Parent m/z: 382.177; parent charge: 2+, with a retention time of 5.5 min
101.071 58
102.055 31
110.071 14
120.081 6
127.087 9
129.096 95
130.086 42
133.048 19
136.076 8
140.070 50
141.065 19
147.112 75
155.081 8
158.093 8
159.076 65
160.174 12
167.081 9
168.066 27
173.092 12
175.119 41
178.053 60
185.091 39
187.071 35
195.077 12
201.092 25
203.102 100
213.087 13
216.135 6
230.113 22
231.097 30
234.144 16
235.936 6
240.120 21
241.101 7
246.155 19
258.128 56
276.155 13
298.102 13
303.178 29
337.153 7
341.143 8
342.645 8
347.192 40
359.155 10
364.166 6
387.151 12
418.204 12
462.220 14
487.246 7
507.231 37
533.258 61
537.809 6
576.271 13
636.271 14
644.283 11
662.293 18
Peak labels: 102.055 (immonium E); 130.086 (y1-NH3+); 147.112 (y1+); 203.102 (a2+); 213.087 (b2-H2O+); 231.097 (b2+); 258.128 (y5-H2O++); 276.155 (y2+); 347.192 (y3+); 387.151 (internal-EADA); 462.220 (y4+); 533.258 (y5+); 644.283 (y6-H2O+); 662.293 (y6+)
Top candidate: TEADAEK
Confidence in the match: 0.99
Monoisotopic mass: 762.3396 Da
Share of listed intensity explained: 36%
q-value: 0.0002
From protein: Nucleolin (NCL, P19338)
Location: 438-444
Protein's organism: Homo sapiens
Order taken from the database: none

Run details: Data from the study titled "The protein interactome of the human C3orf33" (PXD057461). In terms of species, the sample is from Homo sapiens. Sample conditions: strain: U2OS; material: cells; genotype: stable expression of 3xFlag-tagged C3orf33; treatment: anti-Flag affinity purification; medium: DMEM high glucose with 10% FBS; extract: anti-Flag bead eluate (3xFlag peptide competition). Digestion enzyme: trypsin. The instrument used was Q Exactive.